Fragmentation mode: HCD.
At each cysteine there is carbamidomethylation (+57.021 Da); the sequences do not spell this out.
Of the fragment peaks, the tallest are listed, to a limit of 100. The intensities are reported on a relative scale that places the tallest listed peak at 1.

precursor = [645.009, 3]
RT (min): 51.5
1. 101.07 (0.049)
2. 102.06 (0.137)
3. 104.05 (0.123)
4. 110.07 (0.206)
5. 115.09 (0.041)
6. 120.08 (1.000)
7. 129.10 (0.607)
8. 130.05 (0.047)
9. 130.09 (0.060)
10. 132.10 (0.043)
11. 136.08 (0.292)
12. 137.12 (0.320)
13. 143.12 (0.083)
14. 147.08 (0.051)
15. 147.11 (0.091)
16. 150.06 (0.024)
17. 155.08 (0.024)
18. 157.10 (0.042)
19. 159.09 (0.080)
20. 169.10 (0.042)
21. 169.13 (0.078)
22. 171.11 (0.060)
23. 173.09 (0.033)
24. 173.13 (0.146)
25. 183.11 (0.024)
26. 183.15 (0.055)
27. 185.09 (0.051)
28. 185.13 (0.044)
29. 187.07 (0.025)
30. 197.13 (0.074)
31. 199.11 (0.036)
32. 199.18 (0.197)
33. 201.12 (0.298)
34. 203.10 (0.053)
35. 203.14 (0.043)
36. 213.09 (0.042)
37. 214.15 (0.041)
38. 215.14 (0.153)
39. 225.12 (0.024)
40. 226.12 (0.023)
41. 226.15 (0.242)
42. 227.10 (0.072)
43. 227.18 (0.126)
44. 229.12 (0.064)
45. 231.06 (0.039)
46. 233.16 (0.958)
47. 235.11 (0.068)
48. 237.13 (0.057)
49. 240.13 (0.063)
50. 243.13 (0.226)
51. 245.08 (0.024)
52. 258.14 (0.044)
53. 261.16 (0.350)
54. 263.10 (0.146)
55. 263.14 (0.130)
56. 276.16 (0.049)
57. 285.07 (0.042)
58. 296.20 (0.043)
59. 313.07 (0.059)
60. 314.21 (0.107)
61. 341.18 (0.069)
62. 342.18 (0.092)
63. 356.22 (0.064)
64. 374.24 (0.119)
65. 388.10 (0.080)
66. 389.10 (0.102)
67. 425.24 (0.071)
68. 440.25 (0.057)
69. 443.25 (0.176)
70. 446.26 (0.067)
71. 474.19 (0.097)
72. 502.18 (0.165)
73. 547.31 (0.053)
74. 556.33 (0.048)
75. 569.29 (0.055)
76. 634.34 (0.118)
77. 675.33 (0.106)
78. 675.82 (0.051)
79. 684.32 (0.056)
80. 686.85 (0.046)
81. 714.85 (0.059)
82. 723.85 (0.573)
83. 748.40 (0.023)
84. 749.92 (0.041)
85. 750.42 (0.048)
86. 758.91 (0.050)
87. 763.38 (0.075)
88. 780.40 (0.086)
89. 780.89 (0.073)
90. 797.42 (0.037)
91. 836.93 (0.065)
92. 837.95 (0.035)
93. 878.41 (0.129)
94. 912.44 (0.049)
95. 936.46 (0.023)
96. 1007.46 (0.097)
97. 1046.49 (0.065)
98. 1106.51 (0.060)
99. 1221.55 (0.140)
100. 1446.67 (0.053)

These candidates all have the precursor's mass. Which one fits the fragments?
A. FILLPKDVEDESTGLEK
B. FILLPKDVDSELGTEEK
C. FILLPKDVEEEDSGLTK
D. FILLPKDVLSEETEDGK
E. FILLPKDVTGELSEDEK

Candidate A: FILLPKDVEDESTGLEK.

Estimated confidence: confident, 99%
Peak assignments:
120.08  Imm-F
233.16  a2
129.10  y1-18
723.85  y13(2+)
261.16  b2
1221.55  y11
102.06  Imm-E
878.41  y8
374.24  b3
634.34  y6
675.33  y12(2+)
1007.46  y9
147.11  y1
780.40  y14(2+)
763.38  y7
341.18  int PKD
446.26  y4
836.93  y15(2+)
130.09  y1-17
1106.51  y10
714.85  y13-18(2+)
440.25  int PKDV
684.32  int PKDVED
569.29  int PKDVE
1446.67  y13
547.31  y5
276.16  y2
258.14  y2-18